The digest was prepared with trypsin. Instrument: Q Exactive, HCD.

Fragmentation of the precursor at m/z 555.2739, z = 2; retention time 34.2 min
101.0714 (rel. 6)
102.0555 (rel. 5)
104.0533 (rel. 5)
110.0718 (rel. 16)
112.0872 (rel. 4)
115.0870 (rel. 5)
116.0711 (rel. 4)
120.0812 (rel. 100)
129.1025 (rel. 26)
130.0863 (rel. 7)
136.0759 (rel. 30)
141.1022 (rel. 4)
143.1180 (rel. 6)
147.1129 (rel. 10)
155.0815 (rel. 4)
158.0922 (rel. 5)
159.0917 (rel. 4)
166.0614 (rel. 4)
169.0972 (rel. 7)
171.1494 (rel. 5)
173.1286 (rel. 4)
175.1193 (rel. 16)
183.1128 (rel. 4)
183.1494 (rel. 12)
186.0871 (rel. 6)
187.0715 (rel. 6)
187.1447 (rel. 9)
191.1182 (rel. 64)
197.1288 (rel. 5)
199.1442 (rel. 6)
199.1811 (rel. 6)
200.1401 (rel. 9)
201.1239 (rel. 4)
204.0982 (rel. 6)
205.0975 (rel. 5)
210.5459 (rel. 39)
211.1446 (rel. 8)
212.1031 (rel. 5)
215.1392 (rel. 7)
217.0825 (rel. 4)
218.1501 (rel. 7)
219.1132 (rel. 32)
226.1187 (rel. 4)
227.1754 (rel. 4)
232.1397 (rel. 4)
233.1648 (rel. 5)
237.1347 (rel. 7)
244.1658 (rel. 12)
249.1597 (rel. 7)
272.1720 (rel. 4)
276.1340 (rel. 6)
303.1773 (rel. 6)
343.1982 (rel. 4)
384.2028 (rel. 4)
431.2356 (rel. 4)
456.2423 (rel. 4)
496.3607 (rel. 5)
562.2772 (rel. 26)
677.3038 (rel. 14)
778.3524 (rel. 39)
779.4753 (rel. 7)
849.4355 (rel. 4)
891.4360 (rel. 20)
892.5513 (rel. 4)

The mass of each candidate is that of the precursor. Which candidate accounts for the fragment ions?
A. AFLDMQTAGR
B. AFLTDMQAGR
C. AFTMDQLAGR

Option B, AFLTDMQAGR.

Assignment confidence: confident, 99%
Fragment matches:
ion	m/z
immonium Q	101.0714
immonium M	104.0533
immonium R-NH3	112.0872
immonium F	120.0812
y_1-NH3	158.0922
y_1	175.1193
LT-CO internal	187.1447
a_2	191.1182
LT-H2O internal	197.1288
LT internal	215.1392
TD internal	217.0825
b_2	219.1132
y_2	232.1397
y_3	303.1773
y_4	431.2356
y_5	562.2772
y_6	677.3038
y_7	778.3524
y_8	891.4360